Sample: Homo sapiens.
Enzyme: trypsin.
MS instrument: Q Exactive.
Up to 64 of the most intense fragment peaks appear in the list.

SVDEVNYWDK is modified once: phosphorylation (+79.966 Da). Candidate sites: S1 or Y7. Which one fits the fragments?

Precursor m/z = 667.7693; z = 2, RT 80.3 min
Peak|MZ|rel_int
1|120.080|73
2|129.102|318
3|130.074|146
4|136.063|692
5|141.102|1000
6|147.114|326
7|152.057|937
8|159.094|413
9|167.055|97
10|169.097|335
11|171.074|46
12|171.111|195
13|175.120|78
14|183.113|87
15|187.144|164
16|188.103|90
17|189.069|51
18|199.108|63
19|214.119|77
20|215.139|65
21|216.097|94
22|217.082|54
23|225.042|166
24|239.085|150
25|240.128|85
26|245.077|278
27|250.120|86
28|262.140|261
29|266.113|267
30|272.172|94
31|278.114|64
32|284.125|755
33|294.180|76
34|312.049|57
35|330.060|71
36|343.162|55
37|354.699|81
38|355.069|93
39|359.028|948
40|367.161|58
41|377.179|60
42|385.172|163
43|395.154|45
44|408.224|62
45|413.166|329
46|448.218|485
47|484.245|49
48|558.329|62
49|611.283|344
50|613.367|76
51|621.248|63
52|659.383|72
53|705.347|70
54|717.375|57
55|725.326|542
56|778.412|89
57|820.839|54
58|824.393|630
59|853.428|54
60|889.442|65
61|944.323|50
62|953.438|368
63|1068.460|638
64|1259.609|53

The observation of y5 at 725.326, y6 at 824.393 and y8 at 1068.460 is consistent with S1 and inconsistent with Y7. The residue carrying it is S1: S(ph)VDEVNYWDK.

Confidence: near certain
Fragment matches: y1 = 147.114; y2 = 262.140; y3 = 448.218; y4 = 611.283; y5 = 725.326; y6 = 824.393; y7 = 953.438; y8 = 1068.460; y1-H2O = 129.102; b2-H3PO4 = 169.097; b3-H3PO4 = 284.125; b4-H3PO4 = 413.166; int(VN) = 214.119; int(DE-CO) = 217.082; int(DE) = 245.077; int(NY-CO) = 250.120; int(NY) = 278.114; int(EVN) = 343.162; int(VNY) = 377.179; imm. W = 159.094